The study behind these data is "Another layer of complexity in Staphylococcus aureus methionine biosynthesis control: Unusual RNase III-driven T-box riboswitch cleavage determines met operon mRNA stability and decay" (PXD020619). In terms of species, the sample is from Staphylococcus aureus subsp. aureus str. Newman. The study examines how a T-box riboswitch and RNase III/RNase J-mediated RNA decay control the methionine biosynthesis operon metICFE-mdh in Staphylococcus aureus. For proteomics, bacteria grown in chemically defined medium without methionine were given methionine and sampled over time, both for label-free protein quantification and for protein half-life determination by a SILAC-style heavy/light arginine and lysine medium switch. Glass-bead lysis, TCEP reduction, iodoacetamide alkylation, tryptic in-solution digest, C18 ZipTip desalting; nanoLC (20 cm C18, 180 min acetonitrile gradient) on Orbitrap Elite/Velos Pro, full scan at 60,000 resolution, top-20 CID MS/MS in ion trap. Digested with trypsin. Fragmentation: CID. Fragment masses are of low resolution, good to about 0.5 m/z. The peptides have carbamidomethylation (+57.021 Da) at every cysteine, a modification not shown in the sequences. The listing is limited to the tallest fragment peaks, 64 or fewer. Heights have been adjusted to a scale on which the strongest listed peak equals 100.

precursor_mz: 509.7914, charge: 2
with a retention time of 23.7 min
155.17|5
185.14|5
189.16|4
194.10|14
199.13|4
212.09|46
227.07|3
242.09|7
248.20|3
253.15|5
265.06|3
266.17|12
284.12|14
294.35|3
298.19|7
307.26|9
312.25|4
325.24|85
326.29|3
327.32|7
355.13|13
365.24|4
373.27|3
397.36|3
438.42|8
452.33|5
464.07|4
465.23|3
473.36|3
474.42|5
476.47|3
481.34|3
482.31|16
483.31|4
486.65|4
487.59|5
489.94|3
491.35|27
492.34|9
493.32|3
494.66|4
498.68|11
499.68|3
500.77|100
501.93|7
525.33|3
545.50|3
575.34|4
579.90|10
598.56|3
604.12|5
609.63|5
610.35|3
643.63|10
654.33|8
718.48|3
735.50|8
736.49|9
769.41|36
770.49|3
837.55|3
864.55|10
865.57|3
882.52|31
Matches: {"K(+8.01)IDEQIEK(+8.01)": "99%"}
PTMs: a heavy SILAC label on K1 and a heavy SILAC label on K8
Elemental formula: C31[13C]12H75N7[15N]4O16
Error: +0.5 ppm
Bonds covered: 7 of 7
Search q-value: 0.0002
Source protein: Foldase protein PrsA (prsA, A6QI23)
Protein's organism: Staphylococcus aureus
Precursor neutral mass: 1017.568 Da
Residues the ladder does not order: none
Fragment ions:
y(1)	155.17
y(2)-H2O	266.17
y(2)	284.12
b(3)	365.24
y(3)	397.36
p-H2O 2+	500.77
y(4)	525.33
y(5)	654.33
b(6)-NH3	718.48
b(6)	735.50
y(6)	769.41
y(6) isotope	770.49
b(7)	864.55
y(7)	882.52